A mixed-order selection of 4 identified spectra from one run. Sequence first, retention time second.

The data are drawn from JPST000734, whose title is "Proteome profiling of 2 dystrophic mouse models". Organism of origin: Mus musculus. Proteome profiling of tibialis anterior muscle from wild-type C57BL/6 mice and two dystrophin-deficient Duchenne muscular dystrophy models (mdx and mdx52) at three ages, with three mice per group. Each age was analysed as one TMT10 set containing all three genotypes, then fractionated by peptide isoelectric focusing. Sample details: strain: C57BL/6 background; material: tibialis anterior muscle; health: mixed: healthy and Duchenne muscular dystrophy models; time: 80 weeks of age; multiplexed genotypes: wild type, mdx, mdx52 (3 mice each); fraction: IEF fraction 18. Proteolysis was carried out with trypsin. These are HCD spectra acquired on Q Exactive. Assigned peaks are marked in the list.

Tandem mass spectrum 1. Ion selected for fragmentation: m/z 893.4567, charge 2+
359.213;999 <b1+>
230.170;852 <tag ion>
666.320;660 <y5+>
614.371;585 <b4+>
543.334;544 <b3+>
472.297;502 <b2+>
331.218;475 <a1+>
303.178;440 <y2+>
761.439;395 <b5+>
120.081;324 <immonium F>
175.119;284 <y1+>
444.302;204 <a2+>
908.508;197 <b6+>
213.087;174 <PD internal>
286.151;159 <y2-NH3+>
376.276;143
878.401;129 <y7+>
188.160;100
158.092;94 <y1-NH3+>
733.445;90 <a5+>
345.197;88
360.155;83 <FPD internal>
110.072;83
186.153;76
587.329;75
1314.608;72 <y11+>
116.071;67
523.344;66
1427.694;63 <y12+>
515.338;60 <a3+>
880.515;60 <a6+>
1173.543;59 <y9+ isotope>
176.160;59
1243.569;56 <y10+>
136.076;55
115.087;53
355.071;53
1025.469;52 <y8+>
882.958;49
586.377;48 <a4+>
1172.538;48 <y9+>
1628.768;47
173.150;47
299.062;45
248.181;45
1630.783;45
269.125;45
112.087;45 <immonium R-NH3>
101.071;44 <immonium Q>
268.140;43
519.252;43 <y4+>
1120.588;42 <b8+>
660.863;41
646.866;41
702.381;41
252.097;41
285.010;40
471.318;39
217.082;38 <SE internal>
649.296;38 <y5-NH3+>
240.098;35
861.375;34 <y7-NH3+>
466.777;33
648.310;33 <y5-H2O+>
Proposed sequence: [+229.1629]-EIAAFFPDFSEQR
Confidence: 99%
Retention time: 57.7 min

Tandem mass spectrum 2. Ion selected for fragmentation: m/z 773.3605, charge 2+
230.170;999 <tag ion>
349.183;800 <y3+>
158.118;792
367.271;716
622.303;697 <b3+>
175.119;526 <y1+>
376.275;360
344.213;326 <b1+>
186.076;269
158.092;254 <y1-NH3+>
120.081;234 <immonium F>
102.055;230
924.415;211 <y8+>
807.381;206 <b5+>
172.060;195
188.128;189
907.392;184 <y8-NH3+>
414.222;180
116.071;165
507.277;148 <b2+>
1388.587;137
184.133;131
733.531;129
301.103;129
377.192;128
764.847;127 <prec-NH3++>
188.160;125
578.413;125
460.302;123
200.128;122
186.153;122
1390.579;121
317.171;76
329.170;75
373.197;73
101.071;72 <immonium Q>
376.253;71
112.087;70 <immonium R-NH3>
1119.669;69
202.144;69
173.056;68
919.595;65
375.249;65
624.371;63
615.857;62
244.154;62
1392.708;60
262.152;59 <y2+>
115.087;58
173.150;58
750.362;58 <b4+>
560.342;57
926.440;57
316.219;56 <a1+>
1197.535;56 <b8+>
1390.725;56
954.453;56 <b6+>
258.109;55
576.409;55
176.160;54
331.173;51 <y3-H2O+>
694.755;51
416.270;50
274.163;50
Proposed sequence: [+229.1629]-NYDQGFQDSSR
Confidence: 99%
Retention time: 25.7 min

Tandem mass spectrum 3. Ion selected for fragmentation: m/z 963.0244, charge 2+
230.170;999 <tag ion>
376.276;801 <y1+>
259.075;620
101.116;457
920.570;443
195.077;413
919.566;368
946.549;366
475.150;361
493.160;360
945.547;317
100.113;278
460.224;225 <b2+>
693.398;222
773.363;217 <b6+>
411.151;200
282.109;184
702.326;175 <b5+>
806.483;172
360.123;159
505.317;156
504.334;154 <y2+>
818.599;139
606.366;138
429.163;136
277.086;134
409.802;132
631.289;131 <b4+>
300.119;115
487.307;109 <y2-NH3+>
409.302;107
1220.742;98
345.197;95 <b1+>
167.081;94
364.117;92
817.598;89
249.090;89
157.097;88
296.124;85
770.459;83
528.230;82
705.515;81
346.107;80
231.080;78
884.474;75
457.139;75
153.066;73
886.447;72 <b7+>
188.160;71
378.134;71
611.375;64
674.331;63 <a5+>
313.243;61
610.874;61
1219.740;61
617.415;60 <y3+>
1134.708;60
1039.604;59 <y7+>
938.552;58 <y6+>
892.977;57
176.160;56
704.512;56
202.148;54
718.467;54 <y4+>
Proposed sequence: [+229.1629]-DDGNAAITGYTIQK[+229.1629]
Confidence: 99%
Retention time: 43.4 min

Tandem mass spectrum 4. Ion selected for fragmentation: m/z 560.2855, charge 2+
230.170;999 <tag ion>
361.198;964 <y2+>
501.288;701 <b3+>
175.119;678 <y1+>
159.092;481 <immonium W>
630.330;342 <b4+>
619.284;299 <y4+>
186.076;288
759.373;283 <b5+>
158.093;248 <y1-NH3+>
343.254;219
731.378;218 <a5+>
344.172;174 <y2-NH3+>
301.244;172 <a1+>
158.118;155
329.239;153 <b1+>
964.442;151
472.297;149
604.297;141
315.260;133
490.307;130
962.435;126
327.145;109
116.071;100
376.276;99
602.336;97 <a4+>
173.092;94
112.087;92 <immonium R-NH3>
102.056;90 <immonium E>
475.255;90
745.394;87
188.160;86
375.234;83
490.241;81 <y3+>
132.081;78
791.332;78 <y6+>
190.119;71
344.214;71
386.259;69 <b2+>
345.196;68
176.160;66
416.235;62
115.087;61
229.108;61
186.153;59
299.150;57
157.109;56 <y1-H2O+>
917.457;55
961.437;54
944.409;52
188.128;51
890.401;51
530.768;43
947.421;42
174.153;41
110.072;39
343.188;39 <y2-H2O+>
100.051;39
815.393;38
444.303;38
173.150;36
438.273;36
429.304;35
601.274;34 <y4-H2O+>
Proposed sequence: [+229.1629]-VGDEEWR
Confidence: 99%
Retention time: 29.8 min